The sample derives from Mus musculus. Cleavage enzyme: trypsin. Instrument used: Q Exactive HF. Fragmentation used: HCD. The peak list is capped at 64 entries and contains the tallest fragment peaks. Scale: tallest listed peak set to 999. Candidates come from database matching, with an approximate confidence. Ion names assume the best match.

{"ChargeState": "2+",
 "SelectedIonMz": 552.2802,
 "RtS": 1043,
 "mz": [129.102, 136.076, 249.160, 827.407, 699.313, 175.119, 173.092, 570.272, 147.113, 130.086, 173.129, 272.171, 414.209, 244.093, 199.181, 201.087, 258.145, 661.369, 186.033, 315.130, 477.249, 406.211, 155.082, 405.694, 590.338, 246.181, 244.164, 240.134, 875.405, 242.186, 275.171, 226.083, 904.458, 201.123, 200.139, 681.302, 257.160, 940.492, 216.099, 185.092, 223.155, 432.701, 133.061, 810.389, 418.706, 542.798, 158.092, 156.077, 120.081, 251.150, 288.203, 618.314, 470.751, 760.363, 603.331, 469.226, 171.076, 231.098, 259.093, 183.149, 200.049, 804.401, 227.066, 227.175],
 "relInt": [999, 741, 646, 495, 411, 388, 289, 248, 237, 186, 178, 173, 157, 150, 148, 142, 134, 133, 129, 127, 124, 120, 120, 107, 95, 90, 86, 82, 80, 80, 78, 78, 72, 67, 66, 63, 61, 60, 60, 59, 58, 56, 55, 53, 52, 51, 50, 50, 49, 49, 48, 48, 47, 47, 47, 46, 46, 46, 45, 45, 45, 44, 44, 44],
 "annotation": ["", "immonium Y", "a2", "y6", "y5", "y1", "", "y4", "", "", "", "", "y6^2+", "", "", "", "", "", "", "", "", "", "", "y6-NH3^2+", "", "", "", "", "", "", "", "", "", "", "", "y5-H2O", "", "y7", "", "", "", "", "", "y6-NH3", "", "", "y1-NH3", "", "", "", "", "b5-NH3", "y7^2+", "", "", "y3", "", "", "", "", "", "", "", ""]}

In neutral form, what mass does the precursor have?
1102.546 Da, from (m/z − 1.00728) × 2.

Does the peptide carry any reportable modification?
Negative.

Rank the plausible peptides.
YIKETYMR (0.99)
Probable second peptide in the scan: AENEALAMQK/2 at m/z 552.77, with 147.113 [y1]; 201.087 [b2]; 275.171 [y2]; 315.130 [b3]; 406.211 [y3]; 477.249 [y4]; 590.338 [y5]; 661.369 [y6]; 904.458 [y8]